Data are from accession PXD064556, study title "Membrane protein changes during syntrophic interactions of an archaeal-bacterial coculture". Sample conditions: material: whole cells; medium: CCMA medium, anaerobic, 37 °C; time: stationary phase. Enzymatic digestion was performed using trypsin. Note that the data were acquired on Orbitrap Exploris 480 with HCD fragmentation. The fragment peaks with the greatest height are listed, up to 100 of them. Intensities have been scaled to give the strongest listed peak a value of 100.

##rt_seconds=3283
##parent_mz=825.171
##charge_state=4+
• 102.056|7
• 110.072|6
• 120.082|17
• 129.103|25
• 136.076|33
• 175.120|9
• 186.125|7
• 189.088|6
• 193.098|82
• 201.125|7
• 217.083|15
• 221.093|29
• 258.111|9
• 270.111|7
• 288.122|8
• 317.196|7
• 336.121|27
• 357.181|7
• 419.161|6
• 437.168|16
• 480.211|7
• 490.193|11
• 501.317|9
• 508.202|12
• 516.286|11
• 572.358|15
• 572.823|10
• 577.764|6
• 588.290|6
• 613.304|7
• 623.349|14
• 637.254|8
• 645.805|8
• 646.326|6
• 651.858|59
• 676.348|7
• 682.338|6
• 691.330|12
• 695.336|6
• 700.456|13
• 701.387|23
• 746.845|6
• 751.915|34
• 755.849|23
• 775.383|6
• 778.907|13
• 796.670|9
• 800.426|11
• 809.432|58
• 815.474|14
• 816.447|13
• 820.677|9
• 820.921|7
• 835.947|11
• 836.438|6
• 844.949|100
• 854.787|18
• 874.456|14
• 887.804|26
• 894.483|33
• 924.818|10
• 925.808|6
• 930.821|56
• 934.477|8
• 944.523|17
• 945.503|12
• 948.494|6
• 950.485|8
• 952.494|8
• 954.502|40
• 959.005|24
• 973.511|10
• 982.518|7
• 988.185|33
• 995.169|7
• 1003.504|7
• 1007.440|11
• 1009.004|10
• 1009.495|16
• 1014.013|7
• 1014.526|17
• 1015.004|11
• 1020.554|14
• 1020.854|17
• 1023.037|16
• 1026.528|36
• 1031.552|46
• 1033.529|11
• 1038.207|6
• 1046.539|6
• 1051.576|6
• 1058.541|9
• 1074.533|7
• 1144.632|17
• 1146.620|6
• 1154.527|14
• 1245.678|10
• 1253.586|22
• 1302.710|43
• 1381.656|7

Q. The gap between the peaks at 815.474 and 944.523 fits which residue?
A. That is a gap of 129.049, so it matches glutamate (E) (residue mass 129.043).

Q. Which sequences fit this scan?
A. GYDTAEVDRFVQEVADTVGTLSEDKAALAAR, 0.99

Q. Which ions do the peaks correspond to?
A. 175.120 (y1), 317.196 (y3), 501.317 (y5), 572.358 (y6), 700.456 (y7), 815.474 (y8), 944.523 (y9), 1031.552 (y10), 516.286 (y10^2+), 1144.632 (y11), 572.823 (y11^2+), 1245.678 (y12), 623.349 (y12^2+), 1302.710 (y13), 651.858 (y13^2+), 701.387 (y14^2+), 751.915 (y15^2+), 809.432 (y16^2+), 844.949 (y17^2+), 894.483 (y18^2+), 959.005 (y19^2+), 1023.037 (y20^2+), 816.447 (y23^3+), 854.787 (y24^3+), 887.804 (y25^3+), 930.821 (y26^3+), 954.502 (y27^3+), 988.185 (y28^3+), 1026.528 (y29^3+), 221.093 (b2), 336.121 (b3), 437.168 (b4), 508.202 (b5), 637.254 (b6), 1007.440 (b9), 1154.527 (b10), 577.764 (b10^2+), 1253.586 (b11), 1381.656 (b12), 691.330 (b12^2+), 755.849 (b13^2+), 1014.526 (y10-17), 800.426 (y16-18^2+), 835.947 (y17-18^2+), 836.438 (y17-17^2+), 950.485 (y19-17^2+), 419.161 (b4-18), 490.193 (b5-18), 746.845 (b13-18^2+), 193.098 (a2), 480.211 (a5), 820.677 (parent-18^4+), 820.921 (parent-17^4+), 189.088 (int. DT-28), 201.125 (int. TV), 217.083 (int. DT), 258.111 (int. QE), 270.111 (int. DTA-18), 288.122 (int. DTA), 357.181 (int. VQE), 102.056 (imm. E), 120.082 (imm. F), 136.076 (imm. Y)

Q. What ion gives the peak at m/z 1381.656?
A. The ion b12 gives the peak at m/z 1381.656; it corresponds to the first 12 residues (GYDTAEVDRFVQ), charge 1+.

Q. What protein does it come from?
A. Cell division initiation protein DivIVA (divIVA, Q72CB0, Nitratidesulfovibrio vulgaris), residues 19 to 49.

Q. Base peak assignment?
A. The peak at m/z 844.949 is the ion y17^2+, which here means the last 17 residues (ADTVGTLSEDKAALAAR), charge 2+.